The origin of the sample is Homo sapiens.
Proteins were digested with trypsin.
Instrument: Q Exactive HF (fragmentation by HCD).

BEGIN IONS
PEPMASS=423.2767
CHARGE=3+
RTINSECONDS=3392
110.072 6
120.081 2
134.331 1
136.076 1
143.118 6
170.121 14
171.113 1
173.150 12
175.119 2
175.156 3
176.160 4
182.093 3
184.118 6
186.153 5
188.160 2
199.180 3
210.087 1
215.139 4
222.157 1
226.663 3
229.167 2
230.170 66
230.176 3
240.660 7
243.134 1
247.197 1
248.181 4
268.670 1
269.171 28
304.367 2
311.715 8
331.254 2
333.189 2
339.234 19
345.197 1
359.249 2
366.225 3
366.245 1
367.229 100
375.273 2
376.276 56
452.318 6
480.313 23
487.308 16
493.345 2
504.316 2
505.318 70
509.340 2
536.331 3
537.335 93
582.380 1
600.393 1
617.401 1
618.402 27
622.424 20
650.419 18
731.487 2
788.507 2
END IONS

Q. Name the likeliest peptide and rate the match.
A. [+229.1629]-HLGLLEK[+229.1629]
Confidence: very high

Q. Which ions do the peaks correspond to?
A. 110.07 -> imm(H) | 143.12 -> internal-LG-CO | 171.11 -> internal-LG | 184.12 -> b1^2 | 215.14 -> internal-LE-CO | 230.17 -> tag ion | 240.66 -> b2^2 | 243.13 -> internal-LE | 269.17 -> b3^2 | 339.23 -> a1 | 359.25 -> y1-NH3 | 366.25 -> y4^2 | 367.23 -> b1 | 376.28 -> y1 | 452.32 -> a2 | 480.31 -> b2 | 487.31 -> y2-H2O | 505.32 -> y2 | 509.34 -> a3 | 537.34 -> b3 | 600.39 -> y3-H2O | 618.40 -> y3 | 622.42 -> a4 | 650.42 -> b4 | 731.49 -> y4 | 788.51 -> y5

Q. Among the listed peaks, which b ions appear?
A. b1, b2, b3 and b4.

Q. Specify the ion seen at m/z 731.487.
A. Assignment for m/z 731.487: y4, i.e. the last 4 residues (LLEK), charge 1+.